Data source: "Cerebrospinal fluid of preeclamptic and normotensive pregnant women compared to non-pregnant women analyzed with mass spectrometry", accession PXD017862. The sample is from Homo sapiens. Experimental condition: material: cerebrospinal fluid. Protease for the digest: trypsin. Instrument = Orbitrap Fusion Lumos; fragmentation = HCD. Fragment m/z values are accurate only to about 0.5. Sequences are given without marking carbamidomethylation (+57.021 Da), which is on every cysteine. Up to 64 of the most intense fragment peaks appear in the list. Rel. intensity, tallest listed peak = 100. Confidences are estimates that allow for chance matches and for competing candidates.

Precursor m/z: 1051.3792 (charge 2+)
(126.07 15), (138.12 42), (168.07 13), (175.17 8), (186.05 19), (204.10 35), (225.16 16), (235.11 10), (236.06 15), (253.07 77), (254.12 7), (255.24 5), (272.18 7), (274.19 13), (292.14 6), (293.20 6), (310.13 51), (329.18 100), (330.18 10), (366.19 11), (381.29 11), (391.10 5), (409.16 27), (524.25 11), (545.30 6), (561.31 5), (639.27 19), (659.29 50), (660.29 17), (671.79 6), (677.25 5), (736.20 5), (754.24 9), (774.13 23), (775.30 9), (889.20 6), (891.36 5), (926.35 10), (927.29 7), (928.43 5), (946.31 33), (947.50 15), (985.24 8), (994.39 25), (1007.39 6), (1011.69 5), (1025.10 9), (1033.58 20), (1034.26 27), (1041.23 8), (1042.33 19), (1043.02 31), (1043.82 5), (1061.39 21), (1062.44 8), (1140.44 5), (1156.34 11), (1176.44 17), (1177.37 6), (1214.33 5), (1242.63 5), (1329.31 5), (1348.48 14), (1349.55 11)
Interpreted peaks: y1 +R (175.17), y2 +P (272.18), y3 +G (329.18), y5 +TD (545.30), y7 +GG (659.29), y9 +DD (889.20), y10 +G (946.31), y11 +D (1061.39), y12 +D (1176.44), y14 +GD (1348.48), b2 +N(deam)H (253.07), b3 +G (310.13), b4 +V (409.16), b5 +D (524.25), b6 +D (639.27), b7 +D (754.24), b9 +GD (926.35), b10 +D (1041.23), b11 +D (1156.34), b2-H2O (235.11), b2-NH3 (236.06), b3-H2O (292.14), b4-H2O (391.10), b7-H2O (736.20), a2 (225.16), prec-H2O 2+ (1042.33), y7 isotope (660.29), b9 isotope (927.29), y10 isotope (947.50), y11 isotope (1062.44), y12 isotope (1177.37), y14 isotope (1349.55)
Top candidate: N(deam)HGVDDDGDDDGDDGGTDGPR (prob. 0.95)
PTMs: deamidation on N1
Chemical formula: C78H112N26O43
Monoisotopic mass: 2100.7377 Da
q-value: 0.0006
Protein match: SPARC-like protein 1 (SPARCL1, Q14515)
Position in protein: 334-354